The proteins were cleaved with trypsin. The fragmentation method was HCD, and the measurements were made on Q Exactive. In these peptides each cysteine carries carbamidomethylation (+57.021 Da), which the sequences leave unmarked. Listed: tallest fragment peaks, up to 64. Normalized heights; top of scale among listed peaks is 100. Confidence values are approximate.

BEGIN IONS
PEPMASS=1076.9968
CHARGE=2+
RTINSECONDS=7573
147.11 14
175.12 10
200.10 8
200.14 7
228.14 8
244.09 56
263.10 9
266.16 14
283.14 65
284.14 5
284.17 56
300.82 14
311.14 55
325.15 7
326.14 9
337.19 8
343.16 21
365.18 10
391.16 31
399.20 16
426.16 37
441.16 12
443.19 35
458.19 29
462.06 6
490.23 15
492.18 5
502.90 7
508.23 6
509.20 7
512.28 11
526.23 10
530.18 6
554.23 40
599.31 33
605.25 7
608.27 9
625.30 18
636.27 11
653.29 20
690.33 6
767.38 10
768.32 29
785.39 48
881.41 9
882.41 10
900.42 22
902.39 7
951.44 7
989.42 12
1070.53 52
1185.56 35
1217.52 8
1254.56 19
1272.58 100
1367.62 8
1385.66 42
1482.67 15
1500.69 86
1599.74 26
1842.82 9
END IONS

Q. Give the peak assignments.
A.
* 147.11 = y1
* 200.14 = internal QV-CO
* 228.14 = internal QV
* 244.09 = internal DQ
* 266.16 = y2-H2O
* 283.14 = a2
* 284.17 = y2
* 311.14 = b2
* 343.16 = internal DQV
* 391.16 = internal FDQ
* 399.20 = y3
* 426.16 = b3
* 458.19 = internal DQVD
* 490.23 = internal FDQV
* 512.28 = y4
* 526.23 = a4
* 554.23 = b4
* 599.31 = y5
* 625.30 = a5
* 636.27 = b5-NH3
* 653.29 = b5
* 767.38 = y6-H2O
* 768.32 = b6
* 785.39 = y6
* 881.41 = b7
* 882.41 = y7-H2O
* 900.42 = y7
* 1070.53 = y9
* 1185.56 = y10
* 1254.56 = y11-H2O
* 1272.58 = y11
* 1385.66 = y12
* 1482.67 = y13-H2O
* 1500.69 = y13
* 1842.82 = y16

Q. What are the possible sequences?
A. YFDQVDISN[+0.9840]GLDWSLDHK
Certainty: almost certain, 99%

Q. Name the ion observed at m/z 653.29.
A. You are looking at b5 at m/z 653.29, which corresponds to the first 5 residues (YFDQV), charge 1+.